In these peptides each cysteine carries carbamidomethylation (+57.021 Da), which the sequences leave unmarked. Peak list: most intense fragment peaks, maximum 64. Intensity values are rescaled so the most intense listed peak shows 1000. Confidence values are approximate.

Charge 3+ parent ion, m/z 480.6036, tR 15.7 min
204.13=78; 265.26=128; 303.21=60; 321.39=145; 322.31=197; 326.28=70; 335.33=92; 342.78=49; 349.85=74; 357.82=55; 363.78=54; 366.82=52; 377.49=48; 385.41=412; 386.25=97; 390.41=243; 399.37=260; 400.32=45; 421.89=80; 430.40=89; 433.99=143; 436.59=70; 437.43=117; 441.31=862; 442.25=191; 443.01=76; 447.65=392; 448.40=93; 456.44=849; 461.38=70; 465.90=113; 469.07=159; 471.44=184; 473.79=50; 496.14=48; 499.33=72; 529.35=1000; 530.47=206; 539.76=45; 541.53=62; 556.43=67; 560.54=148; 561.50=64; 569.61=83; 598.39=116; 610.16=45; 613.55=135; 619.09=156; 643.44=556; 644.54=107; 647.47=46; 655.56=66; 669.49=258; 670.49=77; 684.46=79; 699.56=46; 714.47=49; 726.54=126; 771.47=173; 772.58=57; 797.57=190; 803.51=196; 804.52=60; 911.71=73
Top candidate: LTRGLGAGANPEVGK (0.99)
Modifications: none | Monoisotopic mass: 1438.7892 Da | Precursor mass error: -0.2 ppm | Intensity explained: 65% | Protein's organism: Bacillus subtilis | Observed mass: 1438.789 Da | Order taken from the database: L1-T2, R3-L5, P11-E12
Marked peaks: 529.35 y5; 441.31 y10-H2O++; 456.44 b10++; 643.44 y6; 399.37 b9++; 669.49 b7; 390.41 b9-H2O++; 530.47 y5 isotope; 322.31 y6++; 797.57 b9; 771.47 y8; 619.09 b13++; 560.54 b12-H2O++; 613.55 y13++; 265.26 y5++; 726.54 b8; 598.39 b6; 644.54 y6 isotope; 335.33 b7++; 569.61 b12++; 421.89 y9++; 204.13 y2; 670.49 b7 isotope; 911.71 b10; 541.53 b5; 303.21 y3; 772.58 y8 isotope; 357.82 y7++; 363.78 b8++; 714.47 y7; 647.47 b14++

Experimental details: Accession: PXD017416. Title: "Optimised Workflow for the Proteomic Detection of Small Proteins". The sample was taken from Bacillus subtilis subsp. subtilis str. 168. Recorded for this sample: strain: 168 trp+; material: cells (intracellular proteins); extract: Lys-C digest; method: LTQ Orbitrap Elite, CID. Peptides were fragmented with CID. MS2 resolution: low (0.5 m/z tolerance).